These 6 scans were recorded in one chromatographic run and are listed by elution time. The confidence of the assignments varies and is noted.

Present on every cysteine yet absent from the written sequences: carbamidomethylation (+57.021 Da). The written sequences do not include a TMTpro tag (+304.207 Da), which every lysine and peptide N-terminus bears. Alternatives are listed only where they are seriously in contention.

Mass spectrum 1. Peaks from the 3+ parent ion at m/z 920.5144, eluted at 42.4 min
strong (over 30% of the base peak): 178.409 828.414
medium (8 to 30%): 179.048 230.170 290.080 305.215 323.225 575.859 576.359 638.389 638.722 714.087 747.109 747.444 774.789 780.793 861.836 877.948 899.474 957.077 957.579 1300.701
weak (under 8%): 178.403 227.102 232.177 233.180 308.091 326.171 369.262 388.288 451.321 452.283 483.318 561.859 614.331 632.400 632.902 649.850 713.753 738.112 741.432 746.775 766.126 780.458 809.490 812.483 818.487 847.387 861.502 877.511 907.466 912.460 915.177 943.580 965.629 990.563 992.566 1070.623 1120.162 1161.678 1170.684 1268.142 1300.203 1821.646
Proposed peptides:
#1 KVEGQLGCKPEVTIEC | 0.85
#2 something unlisted | 0.15
Formula: C101[13C]21H206N24[15N]6O36S2 | Peptide ends: one end was not made by the enzyme
Assignments: 957.579 b9^2+ isotope | 290.080 y2-H2O | 576.359 b5^2+ isotope | 575.859 b5^2+ | 179.048 y1 | 305.215 whole tag | 957.077 b9^2+ | 632.902 b6^2+ isotope | 483.318 b3^2+ | 632.400 b6^2+ | 308.091 y2 | 847.387 y7 | 369.262 b1^2+ | 965.629 b3 | 1161.678 b13-NH3^2+

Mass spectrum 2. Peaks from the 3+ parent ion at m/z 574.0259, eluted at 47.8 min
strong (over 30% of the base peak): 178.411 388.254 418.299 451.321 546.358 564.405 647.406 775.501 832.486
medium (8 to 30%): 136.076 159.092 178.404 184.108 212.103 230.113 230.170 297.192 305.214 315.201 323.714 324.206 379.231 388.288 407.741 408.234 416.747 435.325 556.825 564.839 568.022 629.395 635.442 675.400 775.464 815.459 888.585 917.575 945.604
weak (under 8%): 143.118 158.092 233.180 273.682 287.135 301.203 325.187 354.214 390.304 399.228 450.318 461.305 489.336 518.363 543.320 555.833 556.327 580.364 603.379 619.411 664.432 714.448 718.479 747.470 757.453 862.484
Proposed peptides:
#1 LQTQGLGT[Dehydrated]ALK | 0.90
Formula: C65[13C]14H136N16[15N]4O21
Assignments: 451.321 y1 | 832.486 b5 | 564.405 y2 | 775.501 y5 | 546.358 b2 | 418.299 b1 | 647.406 b3 | 388.254 y5^2+ | 212.103 internal-GT[Dehydrated]A | 305.214 whole tag | 945.604 y7 | 775.464 b4 | 629.395 b3-H2O | 635.442 y3 | 815.459 b5-NH3 | 888.585 y6 | 568.022 prec-H2O^3+ | 230.113 internal-QT | 390.304 a1 | 325.187 internal-LGT[Dehydrated]A | 518.363 a2 | 747.470 a4 | 287.135 internal-TQG | 619.411 a3 | 718.479 y4 | 757.453 b4-H2O

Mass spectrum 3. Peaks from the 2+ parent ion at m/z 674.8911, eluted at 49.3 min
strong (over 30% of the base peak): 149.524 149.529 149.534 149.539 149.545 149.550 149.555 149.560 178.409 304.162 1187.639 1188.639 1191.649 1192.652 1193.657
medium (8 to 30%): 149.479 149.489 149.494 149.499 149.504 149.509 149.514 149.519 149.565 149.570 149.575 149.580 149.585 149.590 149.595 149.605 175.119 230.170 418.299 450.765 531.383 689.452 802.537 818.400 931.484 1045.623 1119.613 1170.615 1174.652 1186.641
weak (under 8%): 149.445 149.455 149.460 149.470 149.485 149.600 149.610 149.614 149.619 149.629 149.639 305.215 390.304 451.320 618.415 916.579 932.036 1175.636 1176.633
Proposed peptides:
#1 LLSALNEER | 0.90
Formula: C52[13C]7H102N14[15N]2O19 | Peptide ends: one end was not made by the enzyme
Assignments: 304.162 y2 | 175.119 y1 | 931.484 y8 | 418.299 b1 | 689.452 b4 | 818.400 y7 | 802.537 b5 | 1045.623 b7 | 531.383 b2 | 305.215 whole tag | 618.415 b3 | 390.304 a1 | 916.579 b6

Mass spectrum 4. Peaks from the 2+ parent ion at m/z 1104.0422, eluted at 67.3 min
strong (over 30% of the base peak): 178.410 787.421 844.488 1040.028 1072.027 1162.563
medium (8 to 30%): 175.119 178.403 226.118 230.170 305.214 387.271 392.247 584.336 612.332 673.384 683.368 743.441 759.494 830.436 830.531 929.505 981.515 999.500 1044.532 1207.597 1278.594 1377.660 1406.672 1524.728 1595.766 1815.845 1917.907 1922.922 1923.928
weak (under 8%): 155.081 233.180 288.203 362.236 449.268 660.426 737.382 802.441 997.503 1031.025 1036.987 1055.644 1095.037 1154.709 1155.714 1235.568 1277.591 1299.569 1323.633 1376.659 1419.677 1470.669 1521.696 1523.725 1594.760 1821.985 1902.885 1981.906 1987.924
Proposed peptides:
#1 SGYAFVDYPDQNWAIR via the M+1 peak | 0.90
Formula: C96[13C]7H145N23[15N]2O29
Assignments: 1162.563 y9 | 787.421 y6 | 1044.532 b7 | 175.119 y1 | 683.368 b4 | 612.332 b3 | 999.500 y8 | 830.436 b5 | 1524.728 y12 isotope | 1595.766 y13 isotope | 1278.594 y10 isotope | 392.247 b1 | 584.336 a3 | 929.505 b6 | 1377.660 y11 isotope | 1207.597 b8 | 305.214 whole tag | 449.268 b2 | 1277.591 y10 | 1594.760 y13 | 1419.677 b10 | 1523.725 y12 | 1376.659 y11 | 802.441 a5 | 1095.037 prec-NH3^2+ | 288.203 y2

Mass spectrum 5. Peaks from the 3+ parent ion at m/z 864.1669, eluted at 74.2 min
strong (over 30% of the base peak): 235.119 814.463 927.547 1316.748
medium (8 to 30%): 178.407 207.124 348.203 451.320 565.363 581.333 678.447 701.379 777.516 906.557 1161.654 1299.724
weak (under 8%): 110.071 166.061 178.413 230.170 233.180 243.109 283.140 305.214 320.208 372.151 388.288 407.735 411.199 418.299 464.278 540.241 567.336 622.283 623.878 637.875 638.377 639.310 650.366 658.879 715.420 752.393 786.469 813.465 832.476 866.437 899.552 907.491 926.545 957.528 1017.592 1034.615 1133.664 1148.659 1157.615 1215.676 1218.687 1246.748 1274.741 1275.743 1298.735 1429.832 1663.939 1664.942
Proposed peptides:
#1 LD[Dehydrated]GEIIPHIPANQEVLNK | 0.55
#2 LDGE[Dehydrated]IIPHIPANQEVLNK | 0.35
Assignments (top candidate): 927.547 b6 | 814.463 b5 | 1316.748 y9 | 235.119 internal-PH | 581.333 b8^2+ | 207.124 internal-PH-CO | 701.379 b4 | 678.447 y3 | 565.363 y2 | 451.320 y1 | 1161.654 b8 | 777.516 y4 | 348.203 internal-IPH | 1299.724 y9-NH3 | 906.557 y5 | 786.469 a5 | 540.241 internal-PANQE | 899.552 a6 | 658.879 y9^2+ | 638.377 b9^2+ isotope | 1275.743 b9 isotope | 639.310 internal-PANQEV | 637.875 b9^2+ | 1274.741 b9 | 305.214 whole tag | 1148.659 y7 | 411.199 internal-PANQ | 1246.748 a9 | 832.476 y12^2+ | 283.140 internal-PAN | 1664.942 y12 isotope | 110.071 Imm-H | 907.491 b14^2+ | 1034.615 y6 | 1429.832 y10 | 1133.664 a8 | 715.420 y10^2+ | 418.299 b1 | 1663.939 y12 | 1017.592 y6-NH3 | 1298.735 y9-H2O | 372.151 internal-NQE | 650.366 y9-NH3^2+ | 243.109 internal-NQ

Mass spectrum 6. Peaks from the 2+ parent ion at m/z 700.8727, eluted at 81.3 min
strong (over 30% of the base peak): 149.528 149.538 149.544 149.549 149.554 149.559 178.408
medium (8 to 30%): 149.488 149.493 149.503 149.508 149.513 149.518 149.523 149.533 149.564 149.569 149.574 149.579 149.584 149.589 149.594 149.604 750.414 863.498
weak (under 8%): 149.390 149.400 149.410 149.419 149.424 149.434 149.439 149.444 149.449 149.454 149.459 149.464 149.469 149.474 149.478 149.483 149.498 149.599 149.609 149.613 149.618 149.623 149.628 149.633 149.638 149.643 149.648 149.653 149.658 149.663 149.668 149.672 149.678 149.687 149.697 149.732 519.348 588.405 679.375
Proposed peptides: not identified

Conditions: The sample was sourced from Homo sapiens. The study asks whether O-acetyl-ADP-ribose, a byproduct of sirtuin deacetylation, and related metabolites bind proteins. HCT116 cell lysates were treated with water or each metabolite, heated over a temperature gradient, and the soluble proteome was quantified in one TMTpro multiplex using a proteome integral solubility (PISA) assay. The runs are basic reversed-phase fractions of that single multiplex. Sample conditions: strain: HCT116; material: cell lysate; extract: soluble fraction after 48-58 °C heat gradient; multiplexed treatments: water control, O-acetyl-ADP-ribose, ADP-ribose, nicotinamide, NAD, AMP (1 mM each). Protease used: trypsin. Setup: Orbitrap Fusion Lumos, HCD.